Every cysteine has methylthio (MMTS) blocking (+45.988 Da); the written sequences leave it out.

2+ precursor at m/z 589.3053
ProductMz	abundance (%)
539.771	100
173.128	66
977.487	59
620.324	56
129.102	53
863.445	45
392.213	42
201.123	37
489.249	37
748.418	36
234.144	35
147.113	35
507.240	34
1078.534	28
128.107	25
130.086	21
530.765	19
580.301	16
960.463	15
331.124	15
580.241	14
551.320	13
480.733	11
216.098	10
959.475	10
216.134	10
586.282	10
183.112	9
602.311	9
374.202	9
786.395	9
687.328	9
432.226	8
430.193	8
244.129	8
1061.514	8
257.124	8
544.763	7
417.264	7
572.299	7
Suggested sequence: VTNDKLDGTSK - 99%
Precursor error: -2.2 ppm
Matched intensity: 90%
Organism: Marchantia polymorpha
Observed mass: 1176.596 Da
Matched peaks:
ion	m/z
y1	147.113
y2	234.144
y4	392.213
y5	507.240
y6	620.324
y7	748.418
y8	863.445
y8^2	432.226
y9	977.487
y9^2	489.249
y10	1078.534
y10^2	539.771
b2	201.123
b4	430.193
b7	786.395
y1-18	129.102
y1-17	130.086
y2-18	216.134
y4-18	374.202
y6-18	602.311
y9-18	959.475
y9-17	960.463
y9-17^2	480.733
y10-17	1061.514
y10-18^2	530.765
b2-18	183.112
a2	173.128
precursor-18^2	580.301
int TN	216.098
int DK	244.129
int TND	331.124

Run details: Source species: Marchantia polymorpha. Peptides were produced with trypsin as the protease. Instrument: Orbitrap Exploris 480, HCD.